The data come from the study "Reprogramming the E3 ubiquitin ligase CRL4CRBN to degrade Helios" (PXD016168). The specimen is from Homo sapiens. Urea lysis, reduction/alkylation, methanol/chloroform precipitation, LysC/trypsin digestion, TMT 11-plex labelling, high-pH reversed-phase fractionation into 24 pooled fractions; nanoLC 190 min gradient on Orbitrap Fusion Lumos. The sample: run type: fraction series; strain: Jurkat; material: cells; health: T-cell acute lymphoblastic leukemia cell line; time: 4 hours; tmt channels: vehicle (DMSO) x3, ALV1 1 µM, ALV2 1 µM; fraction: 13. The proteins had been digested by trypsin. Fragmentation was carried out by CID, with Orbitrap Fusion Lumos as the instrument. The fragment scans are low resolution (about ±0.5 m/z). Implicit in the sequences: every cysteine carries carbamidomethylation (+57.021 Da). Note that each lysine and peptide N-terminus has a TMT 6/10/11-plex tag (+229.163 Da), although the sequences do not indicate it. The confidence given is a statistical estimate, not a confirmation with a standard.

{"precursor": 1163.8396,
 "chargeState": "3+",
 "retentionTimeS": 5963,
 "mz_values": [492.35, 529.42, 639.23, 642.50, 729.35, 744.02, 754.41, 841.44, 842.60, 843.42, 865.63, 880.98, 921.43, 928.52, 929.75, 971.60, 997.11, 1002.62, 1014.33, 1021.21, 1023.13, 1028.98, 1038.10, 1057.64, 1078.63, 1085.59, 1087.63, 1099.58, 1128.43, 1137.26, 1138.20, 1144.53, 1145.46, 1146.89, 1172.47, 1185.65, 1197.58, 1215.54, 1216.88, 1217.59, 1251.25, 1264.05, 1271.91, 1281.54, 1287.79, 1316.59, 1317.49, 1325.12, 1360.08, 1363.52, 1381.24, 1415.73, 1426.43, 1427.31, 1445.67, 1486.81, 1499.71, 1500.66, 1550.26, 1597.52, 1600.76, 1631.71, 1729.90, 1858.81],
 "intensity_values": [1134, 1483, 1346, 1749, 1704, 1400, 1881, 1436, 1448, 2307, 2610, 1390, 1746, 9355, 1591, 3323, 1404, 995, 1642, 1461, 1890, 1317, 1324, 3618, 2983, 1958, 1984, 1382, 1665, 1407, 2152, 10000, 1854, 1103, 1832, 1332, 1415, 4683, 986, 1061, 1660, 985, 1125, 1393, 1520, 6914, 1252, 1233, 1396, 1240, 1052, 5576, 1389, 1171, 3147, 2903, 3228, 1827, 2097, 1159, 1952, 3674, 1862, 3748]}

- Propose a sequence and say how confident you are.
  SPDLSNQNSDQANEEWETASESSDFTSER
Probability: 0.99

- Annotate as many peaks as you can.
  y10: 1144.53
y8: 928.52
y12: 1316.59
b11: 1415.73
y11: 1215.54
b15: 1858.81
y14: 1631.71
y9: 1057.64
b7: 971.60
b25^2+: 1499.71
y13: 1445.67
b17-H2O^2+: 1078.63
b12: 1486.81
b14^2+: 865.63
b6: 843.42
b18^2+: 1138.20
b26^2+: 1550.26
b17^2+: 1087.63
b8: 1085.59
b13: 1600.76
b16^2+: 1023.13
y6: 754.41
b14: 1729.90
y10 isotope: 1145.46
b4: 642.50
b5: 729.35
y22-H2O^2+: 1251.25
b10: 1287.79
b3 or y9^2+: 529.42
y7: 841.44
y11-H2O: 1197.58
b12^2+: 744.02
b21^2+: 1281.54
y15^2+: 880.98
b24^2+: 1426.43
y5: 639.23
y18^2+: 1038.10
y18-H2O^2+: 1028.98
y12 isotope: 1317.49
b22^2+: 1325.12
y4: 492.35
y24^2+: 1381.24
y17^2+: 1002.62